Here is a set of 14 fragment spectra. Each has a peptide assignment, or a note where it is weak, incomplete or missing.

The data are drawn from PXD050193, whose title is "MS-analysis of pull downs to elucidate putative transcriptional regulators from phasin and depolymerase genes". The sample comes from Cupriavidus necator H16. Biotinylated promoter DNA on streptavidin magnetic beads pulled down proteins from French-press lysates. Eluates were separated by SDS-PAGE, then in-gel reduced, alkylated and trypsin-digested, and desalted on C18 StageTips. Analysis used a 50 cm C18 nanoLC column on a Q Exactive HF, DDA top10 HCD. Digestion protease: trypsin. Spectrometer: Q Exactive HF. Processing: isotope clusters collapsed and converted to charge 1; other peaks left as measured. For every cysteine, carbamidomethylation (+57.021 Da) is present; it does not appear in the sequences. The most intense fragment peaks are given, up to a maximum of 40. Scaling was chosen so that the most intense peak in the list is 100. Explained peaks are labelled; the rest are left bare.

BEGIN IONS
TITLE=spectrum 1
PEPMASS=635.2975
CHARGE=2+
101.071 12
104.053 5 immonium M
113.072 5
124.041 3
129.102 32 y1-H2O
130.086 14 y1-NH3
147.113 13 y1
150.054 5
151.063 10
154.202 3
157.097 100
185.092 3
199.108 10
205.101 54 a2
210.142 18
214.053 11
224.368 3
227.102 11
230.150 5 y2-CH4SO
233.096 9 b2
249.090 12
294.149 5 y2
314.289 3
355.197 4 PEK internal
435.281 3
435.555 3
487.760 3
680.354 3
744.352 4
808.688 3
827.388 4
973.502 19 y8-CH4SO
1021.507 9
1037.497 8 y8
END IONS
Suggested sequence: TMPEKM(ox)EIM(ox)K
ID confidence: 0.30
Other contenders: TM(ox)PEKMEIM(ox)K - 0.15

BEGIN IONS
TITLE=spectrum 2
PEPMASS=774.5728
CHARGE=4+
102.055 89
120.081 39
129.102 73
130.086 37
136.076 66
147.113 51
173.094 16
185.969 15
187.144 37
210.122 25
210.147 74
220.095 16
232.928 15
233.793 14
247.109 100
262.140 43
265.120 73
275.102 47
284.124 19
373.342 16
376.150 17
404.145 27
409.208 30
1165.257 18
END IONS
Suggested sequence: unidentified

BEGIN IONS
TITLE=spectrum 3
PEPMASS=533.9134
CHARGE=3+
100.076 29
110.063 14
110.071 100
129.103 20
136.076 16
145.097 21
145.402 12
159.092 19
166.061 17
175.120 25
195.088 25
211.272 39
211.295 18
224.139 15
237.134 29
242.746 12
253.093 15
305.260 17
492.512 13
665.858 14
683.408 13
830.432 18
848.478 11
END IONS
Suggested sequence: unassigned

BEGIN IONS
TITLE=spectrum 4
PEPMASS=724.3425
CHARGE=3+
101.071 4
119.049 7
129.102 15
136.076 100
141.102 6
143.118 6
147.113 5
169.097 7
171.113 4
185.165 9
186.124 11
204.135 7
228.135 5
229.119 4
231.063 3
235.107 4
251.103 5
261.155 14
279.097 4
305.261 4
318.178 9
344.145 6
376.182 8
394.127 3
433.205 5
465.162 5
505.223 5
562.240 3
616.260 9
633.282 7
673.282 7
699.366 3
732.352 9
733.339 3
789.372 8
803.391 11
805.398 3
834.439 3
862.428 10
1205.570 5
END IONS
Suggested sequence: unidentified

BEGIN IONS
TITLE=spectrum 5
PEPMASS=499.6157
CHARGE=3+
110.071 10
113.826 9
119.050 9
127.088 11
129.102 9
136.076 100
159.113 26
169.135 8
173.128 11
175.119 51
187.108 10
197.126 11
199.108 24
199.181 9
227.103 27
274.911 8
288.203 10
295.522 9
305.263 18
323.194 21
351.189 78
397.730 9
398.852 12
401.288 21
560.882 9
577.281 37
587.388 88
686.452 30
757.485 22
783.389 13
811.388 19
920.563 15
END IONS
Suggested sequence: unidentified

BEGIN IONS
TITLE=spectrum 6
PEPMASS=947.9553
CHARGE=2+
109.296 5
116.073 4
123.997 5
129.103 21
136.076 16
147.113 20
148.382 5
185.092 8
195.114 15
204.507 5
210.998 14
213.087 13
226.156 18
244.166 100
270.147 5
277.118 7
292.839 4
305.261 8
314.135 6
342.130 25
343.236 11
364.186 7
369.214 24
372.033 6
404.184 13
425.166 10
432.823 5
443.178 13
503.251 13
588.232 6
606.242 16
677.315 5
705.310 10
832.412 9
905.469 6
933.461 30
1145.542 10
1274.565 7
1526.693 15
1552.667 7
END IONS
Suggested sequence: not identified

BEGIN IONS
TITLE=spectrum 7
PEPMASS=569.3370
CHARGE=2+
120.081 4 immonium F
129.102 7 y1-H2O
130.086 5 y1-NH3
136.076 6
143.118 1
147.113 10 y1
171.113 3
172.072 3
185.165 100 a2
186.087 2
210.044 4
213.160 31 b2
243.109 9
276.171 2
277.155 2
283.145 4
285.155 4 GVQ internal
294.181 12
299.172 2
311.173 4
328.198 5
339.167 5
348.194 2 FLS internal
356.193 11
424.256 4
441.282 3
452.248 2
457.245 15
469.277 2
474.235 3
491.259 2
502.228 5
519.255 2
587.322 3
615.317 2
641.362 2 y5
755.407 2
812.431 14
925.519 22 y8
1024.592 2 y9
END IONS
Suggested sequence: LVGVQFFLSK
ID confidence: 0.60

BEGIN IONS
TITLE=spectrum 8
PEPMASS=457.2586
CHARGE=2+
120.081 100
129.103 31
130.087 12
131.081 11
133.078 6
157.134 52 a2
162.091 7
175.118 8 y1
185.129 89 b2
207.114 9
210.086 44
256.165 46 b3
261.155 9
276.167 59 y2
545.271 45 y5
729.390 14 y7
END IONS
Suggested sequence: LAALPGDTR
ID confidence: 0.90
PTMs: none
Bond coverage: 5 of 8
Residues whose order the peaks leave open: L1-A2, P5-D7

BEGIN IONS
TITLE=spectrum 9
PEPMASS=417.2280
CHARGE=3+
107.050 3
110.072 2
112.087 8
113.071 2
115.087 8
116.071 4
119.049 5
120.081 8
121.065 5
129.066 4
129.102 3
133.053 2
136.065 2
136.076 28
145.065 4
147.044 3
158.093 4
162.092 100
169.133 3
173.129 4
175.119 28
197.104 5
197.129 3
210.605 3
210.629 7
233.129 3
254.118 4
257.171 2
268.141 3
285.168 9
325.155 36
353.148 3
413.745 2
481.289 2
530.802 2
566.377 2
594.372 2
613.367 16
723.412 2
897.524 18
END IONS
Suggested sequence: unidentified

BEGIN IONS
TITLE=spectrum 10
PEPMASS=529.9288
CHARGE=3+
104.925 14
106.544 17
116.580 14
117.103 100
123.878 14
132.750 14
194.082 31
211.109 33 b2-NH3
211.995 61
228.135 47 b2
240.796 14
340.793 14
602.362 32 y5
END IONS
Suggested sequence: VQQDERDDGLREK
ID confidence: 0.60

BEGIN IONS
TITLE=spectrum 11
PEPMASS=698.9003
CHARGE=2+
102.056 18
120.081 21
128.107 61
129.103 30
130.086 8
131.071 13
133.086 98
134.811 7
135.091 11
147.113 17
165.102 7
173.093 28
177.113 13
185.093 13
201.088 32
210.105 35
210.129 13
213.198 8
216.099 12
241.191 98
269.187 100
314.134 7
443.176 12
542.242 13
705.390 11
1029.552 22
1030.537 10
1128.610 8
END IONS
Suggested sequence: unidentified

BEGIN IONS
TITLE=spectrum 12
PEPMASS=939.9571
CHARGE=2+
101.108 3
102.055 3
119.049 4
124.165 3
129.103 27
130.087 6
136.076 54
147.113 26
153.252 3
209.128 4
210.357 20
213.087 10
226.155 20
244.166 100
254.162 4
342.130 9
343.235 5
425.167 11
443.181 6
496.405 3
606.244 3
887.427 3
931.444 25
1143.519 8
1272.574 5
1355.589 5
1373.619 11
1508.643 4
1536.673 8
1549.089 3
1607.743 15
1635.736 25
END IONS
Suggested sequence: no peptide assigned

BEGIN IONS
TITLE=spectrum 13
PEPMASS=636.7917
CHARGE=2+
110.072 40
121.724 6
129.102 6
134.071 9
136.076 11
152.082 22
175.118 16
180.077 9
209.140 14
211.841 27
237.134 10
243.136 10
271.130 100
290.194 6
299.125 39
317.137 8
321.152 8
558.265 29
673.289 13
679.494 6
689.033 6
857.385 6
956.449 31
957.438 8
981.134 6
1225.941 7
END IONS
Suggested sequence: no confident match

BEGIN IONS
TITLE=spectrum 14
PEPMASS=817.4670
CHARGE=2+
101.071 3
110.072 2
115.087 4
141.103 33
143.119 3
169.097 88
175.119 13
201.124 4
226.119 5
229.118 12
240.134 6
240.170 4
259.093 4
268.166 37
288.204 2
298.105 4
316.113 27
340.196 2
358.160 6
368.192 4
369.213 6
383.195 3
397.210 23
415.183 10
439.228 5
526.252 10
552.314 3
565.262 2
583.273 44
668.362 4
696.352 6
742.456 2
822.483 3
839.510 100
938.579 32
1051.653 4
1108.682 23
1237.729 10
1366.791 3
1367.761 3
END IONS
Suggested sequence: no reliable match